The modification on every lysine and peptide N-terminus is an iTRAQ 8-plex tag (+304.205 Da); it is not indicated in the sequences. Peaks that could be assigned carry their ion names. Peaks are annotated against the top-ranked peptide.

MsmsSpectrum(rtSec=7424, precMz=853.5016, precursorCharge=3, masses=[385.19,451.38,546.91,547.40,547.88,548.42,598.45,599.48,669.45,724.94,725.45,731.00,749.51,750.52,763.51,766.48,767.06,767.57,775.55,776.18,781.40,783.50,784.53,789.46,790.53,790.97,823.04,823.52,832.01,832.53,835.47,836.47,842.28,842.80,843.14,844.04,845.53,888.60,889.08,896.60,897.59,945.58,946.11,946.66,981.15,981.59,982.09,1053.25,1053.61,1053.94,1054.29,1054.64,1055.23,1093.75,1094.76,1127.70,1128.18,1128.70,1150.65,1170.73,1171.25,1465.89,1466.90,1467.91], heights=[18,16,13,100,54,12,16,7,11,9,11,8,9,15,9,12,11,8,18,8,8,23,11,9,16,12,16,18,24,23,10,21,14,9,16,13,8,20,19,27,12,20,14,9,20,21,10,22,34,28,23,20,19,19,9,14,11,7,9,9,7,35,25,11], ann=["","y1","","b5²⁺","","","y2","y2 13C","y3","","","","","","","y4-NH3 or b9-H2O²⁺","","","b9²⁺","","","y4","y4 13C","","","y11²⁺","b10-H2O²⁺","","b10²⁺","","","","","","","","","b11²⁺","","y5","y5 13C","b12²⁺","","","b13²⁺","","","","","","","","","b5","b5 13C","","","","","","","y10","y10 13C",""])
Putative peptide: LKGADPEETILNAFK [0.99]
Mass error: -2.1 ppm
Share of listed intensity explained: 42%
Bonds covered: 8 of 14
From protein: Myosin regulatory light chain 2, ventricular/cardiac muscle isoform (Myl2, P08733)
Species: Rattus norvegicus
Measured neutral mass: 2557.483 Da
Residues whose order the peaks leave open: L1-A4, P6-T9

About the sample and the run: Taxonomy: Rattus norvegicus. Experimental condition: strain: Sprague Dawley; material: primary neonatal cardiomyocytes; treatment: anti-Flag immunoprecipitation; medium: DMEM/F12 with 10% fetal bovine serum; mixed conditions: 3 Flag-MEF2A transfected and 3 non-transfected control IPs. Protease used: trypsin. The measurements used Orbitrap Fusion as the mass spectrometer and CID for fragmentation. Low-resolution MS/MS; allow 0.5 m/z on fragment masses.